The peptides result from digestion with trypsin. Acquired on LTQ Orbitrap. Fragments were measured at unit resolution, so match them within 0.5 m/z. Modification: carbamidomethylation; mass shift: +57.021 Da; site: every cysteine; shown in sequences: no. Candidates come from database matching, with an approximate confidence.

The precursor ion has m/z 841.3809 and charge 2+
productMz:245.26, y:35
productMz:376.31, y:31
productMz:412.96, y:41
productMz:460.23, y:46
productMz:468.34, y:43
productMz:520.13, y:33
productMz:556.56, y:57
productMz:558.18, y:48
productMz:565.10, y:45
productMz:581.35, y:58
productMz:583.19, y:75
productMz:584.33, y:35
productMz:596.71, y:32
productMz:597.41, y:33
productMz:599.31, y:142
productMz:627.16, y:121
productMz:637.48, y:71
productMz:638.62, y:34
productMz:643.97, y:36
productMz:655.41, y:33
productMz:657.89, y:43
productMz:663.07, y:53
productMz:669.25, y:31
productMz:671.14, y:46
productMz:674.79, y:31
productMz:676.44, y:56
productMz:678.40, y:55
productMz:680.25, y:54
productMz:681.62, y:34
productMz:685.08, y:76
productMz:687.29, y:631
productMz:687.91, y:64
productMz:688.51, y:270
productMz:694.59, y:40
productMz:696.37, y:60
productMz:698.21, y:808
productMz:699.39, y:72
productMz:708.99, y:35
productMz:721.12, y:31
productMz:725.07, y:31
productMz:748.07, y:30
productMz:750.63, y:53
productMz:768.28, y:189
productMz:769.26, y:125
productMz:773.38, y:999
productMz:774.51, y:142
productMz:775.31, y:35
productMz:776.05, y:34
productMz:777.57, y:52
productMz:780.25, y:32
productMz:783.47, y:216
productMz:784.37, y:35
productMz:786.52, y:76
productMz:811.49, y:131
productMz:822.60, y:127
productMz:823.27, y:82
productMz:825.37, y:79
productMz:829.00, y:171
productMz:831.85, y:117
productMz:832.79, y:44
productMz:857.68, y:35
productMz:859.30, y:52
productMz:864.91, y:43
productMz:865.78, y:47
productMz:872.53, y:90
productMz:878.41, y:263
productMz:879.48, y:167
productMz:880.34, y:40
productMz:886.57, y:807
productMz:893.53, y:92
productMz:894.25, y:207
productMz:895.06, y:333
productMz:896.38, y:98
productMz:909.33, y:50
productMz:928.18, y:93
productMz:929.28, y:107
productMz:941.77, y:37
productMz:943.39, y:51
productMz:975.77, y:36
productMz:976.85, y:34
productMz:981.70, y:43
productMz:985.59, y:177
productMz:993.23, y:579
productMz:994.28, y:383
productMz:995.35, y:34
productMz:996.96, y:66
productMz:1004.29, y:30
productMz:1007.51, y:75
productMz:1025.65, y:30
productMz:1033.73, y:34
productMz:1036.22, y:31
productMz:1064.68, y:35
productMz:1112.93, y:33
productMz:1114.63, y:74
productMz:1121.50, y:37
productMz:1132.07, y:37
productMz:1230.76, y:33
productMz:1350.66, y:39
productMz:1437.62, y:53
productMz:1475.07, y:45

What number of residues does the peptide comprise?
15 residues long.

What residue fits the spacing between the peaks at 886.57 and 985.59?
It works out to 99.02, which fits valine (V) (residue mass 99.07).

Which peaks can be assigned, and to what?
y4 (460.23) | y6 +TD (676.44) | y7 +P (773.38) | y8 +L (886.57) | y9 +V (985.59) | y10 +E (1114.63) | b8 (909.33) | b6-H3PO4 (599.31) | b7-H3PO4 (698.21) | b8-H3PO4 (811.49) | b14-H3PO4 (1437.62) | a6 (669.25) | a7 (768.28) | b7-H3PO4 isotope (699.39) | y7 isotope (774.51)

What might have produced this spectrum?
AS[Phospho]VDDEVLPTDEIAK (confidence 99%)

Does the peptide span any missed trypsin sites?
Missed sites: 0.

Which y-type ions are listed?
y4, y6, y7, y8, y9 and y10.

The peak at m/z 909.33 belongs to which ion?
m/z 909.33 is labelled b8, which refers to the first 8 residues (ASVDDEVL), charge 1+.

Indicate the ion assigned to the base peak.
m/z: 773.38 | Ion: y7 | Description: the last 7 residues (PTDEIAK), charge 1+